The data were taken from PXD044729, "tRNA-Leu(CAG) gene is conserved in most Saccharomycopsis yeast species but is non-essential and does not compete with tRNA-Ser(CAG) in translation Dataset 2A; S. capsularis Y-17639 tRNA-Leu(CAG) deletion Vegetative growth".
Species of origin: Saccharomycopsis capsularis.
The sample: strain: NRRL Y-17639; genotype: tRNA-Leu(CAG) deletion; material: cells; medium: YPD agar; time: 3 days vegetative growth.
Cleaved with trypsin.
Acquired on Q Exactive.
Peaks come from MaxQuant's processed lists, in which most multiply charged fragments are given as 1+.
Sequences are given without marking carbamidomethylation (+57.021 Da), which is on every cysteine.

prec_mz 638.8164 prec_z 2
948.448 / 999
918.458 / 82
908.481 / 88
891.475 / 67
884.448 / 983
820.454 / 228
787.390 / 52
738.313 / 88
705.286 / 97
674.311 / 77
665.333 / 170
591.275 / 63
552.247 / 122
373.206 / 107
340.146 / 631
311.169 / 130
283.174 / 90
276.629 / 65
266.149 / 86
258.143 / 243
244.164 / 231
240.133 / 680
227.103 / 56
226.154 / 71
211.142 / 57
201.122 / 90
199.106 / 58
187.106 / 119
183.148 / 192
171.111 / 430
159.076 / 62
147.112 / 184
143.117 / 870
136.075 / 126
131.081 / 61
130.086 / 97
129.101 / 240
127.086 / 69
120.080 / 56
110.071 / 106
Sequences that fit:
1) GISAPIM(ox)M(ox)EAPK, 99%
Modifications: oxidation on M7 and oxidation on M8
Theoretical neutral mass: 1275.6203 Da
Matched intensity: 71%
Cleavages seen: 7 of 11
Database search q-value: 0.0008
Neutral mass: 1275.618 Da
Stretches of unproven order: G1-I2, P5-I6, M8-A10
Peak assignments: 948.448: y8, 884.448: y8-CH4SO, 143.117: a2, 240.133: b3-H2O, 171.111: b2, 258.143: b3, 129.101: y1-H2O, 244.164: y2, 183.148: int(PI-CO), 147.112: y1, 311.169: b4-H2O, 130.086: y1-NH3, 705.286: int(PIM(ox)M(ox)EA), 201.122: int(IS), 738.313: y6, 674.311: y6-CH4SO, 226.154: y2-H2O, 591.275: y5, 159.076: int(SA), 131.081: int(SA-CO), 211.142: int(PI)